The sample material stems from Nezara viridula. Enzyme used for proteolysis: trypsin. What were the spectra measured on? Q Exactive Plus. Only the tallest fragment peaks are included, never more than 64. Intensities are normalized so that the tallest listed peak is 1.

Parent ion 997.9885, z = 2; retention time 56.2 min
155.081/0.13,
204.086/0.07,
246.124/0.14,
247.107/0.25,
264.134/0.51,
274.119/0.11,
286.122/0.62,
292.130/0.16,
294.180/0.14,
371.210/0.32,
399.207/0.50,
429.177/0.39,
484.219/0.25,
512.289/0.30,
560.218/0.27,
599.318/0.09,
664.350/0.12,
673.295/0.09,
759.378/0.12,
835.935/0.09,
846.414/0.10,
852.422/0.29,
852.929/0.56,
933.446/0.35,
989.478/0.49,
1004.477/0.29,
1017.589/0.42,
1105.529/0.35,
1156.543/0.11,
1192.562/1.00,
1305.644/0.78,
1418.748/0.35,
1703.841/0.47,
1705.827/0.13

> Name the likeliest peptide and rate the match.
QYPGMIISTASSGFNFFK
Est. probability: 99%
Also possible: none

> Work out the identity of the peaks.
155.081 (internal PG); 264.134 (a2+); 274.119 (b2-H2O+); 286.122 (internal PGM); 292.130 (b2+); 294.180 (y2+); 399.207 (internal PGMI); 429.177 (b4-NH3+); 512.289 (internal PGMII); 560.218 (b5-NH3+); 599.318 (internal PGMIIS); 673.295 (b6-NH3+); 759.378 (y6+); 846.414 (y7+); 852.422 (y16++); 852.929 (y16++ M+1); 933.446 (y8+); 989.478 (precursor-NH3++); 1004.477 (y9+); 1105.529 (y10+); 1192.562 (y11+); 1305.644 (y12+); 1703.841 (y16+)